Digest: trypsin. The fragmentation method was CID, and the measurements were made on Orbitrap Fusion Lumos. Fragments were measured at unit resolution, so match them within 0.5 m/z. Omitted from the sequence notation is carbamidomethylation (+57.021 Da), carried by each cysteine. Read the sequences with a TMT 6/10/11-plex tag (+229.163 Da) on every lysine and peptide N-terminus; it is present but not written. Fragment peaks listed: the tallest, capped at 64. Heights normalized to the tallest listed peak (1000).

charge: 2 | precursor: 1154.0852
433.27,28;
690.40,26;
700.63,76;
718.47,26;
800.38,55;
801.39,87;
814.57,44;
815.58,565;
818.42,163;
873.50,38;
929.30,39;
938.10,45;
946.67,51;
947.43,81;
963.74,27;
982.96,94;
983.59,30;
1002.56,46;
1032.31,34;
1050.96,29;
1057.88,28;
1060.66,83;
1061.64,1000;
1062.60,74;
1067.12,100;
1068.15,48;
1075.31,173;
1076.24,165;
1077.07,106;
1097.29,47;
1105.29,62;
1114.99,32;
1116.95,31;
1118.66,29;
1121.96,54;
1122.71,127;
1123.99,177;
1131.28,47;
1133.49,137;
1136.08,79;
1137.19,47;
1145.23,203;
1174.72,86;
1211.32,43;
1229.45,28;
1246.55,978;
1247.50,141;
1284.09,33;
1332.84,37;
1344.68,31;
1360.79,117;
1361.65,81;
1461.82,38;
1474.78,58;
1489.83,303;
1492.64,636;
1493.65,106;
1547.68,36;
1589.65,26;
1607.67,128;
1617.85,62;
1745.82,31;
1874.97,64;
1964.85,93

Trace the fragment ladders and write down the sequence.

The precursor sits at m/z 1154.0852 with charge 2+, so the neutral mass is 2306.156 Da.

y ladder, starting at 19.018 for water plus a proton, read from the C-terminus:
y(n) 433.27: +414.25 = a gap that fits G + K(+229.16) (order open)
y(n) 690.40: +257.13 = a gap that fits A + W, or C(+57.02) + P, or E + Q, or R + T (order open)
y(n) 818.42: +128.02 = Q
y(n) 947.43: +129.01 = E
y(n) 1133.49: +186.06 = W
y(n) 1246.55: +113.06 = L/I
y(n) 1361.65: +115.10 = D
y(n) 1492.64: +130.99 = M
y(n) 1607.67: +115.03 = D
y(n) 1964.85: +357.18 = K(+229.16)
The gap from the last y ion to the whole peptide (MH+) is 342.31, which corresponds to L/I with the terminal +229.16

b ions, from the N-terminus, starting at a proton (1.007):
b2 700.63: +699.62 = a gap that fits K(+229.16) + L/I, after taking off the terminal +229.16 (order open)
b3 815.58: +114.95 = D
b4 946.67: +131.09 = M
b5 1061.64: +114.97 = D
b6 1174.72: +113.08 = L/I
b7 1360.79: +186.07 = W
b8 1489.83: +129.04 = E
b9 1617.85: +128.02 = Q
b10 1745.82: +127.97 = Q
b11 1874.97: +129.15 = E
From the final b ion to the whole peptide (MH+ minus water): 414.18 = a gap that fits G + K(+229.16) (order open)

Reading, N- to C-terminus: LKDMDLWEQQE[gap 414.25] (unresolved stretches are given as masses). Each L may be isoleucine.

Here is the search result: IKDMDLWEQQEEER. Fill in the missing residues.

EER accounts for the 414.25 gap (calc. 414.186).
The peptide's calculated mass is 2306.162 Da.

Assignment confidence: 0.99
Peak assignments:
- 1061.64: b5
- 1246.55: y9
- 1492.64: y11
- 815.58: b3
- 1489.83: b8
- 1145.23: prec-H2O(2+)
- 818.42: y6
- 1247.50: y9 isotope
- 1133.49: y8
- 1607.67: y12
- 1360.79: b7
- 1493.65: y11 isotope
- 1067.12: b13(2+)
- 982.96: y13(2+)
- 1964.85: y13
- 801.39: y6-NH3
- 1174.72: b6
- 1361.65: y10
- 947.43: y7
- 700.63: b2
- 1062.60: b5 isotope
- 1874.97: b11
- 1617.85: b9
- 1474.78: y11-H2O
- 800.38: y6-H2O
- 946.67: b4
- 1002.56: b12(2+)
- 938.10: b11(2+)
- 873.50: b10(2+)
- 1461.82: a8
- 1332.84: a7
- 1344.68: y10-NH3
- 1745.82: b10
- 433.27: y3
- 1589.65: y12-H2O
- 690.40: y5